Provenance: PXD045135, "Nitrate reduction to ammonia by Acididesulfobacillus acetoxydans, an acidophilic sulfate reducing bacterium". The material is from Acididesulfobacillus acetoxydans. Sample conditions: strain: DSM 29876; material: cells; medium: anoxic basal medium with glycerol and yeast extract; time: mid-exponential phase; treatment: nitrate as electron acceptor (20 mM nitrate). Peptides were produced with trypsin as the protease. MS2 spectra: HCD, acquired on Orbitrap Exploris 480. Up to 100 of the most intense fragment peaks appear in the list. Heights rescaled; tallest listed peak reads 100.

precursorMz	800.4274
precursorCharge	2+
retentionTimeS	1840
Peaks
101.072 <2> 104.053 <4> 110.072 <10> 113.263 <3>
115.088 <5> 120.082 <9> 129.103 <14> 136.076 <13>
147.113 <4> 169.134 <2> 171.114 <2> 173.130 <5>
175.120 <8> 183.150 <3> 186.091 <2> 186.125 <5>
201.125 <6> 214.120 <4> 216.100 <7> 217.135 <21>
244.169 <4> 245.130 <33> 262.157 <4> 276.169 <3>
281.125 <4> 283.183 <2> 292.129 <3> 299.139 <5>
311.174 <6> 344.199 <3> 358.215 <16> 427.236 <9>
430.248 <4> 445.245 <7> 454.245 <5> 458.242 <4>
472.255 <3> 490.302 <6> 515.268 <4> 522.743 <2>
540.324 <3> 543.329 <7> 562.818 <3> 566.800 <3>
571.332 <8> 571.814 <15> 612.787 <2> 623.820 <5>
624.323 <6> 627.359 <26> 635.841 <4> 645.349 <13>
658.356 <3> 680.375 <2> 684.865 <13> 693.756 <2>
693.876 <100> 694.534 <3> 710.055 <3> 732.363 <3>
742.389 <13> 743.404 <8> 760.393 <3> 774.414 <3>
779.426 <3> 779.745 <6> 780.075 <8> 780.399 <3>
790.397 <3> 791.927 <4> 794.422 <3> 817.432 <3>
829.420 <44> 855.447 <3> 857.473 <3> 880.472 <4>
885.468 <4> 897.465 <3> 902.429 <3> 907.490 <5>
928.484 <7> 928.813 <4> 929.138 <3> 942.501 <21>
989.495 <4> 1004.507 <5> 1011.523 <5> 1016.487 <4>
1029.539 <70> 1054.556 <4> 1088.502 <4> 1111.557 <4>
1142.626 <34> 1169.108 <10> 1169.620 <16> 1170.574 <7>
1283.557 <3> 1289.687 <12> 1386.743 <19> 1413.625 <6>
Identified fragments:
  693.876 y12++
  1029.539 y9+
  829.420 y7+
  1142.626 y10+
  245.130 PF internal
  627.359 y5+
  942.501 y8+
  217.135 PF-CO internal
  1386.743 y12+
  358.215 PFL internal
  571.814 y10++
  645.349 y11++
  742.389 y6+
  684.865 y12-H2O++
  1289.687 y11+
  110.072 imm(H)
  120.082 imm(F)
  175.120 y1+
  743.404 y13++
  571.332 b6+
  543.329 a6+
  445.245 PFLS internal
  490.302 y4+
  311.174 b4+
  201.125 LS internal
  186.125 a3+
  173.130 LS-CO internal
  1011.523 y9-H2O+
  214.120 b3+
  458.242 b5+
  791.927 precursor-NH3++
  515.268 y9++
  430.248 a5+
  344.199 VPF internal
  276.169 y2+
  658.356 b7+
Peptide: GGVPFLSISDHTLTR
Probability correct: 0.90
Next best: -
Modifications: none | Elemental formula: C71H114N20O22 | Protein: Peptidase M29 aminopeptidase II (DEACI_1959, A0A8S0W925) | Organism: Acididesulfobacillus acetoxydans | Neutral mass: 1598.840 Da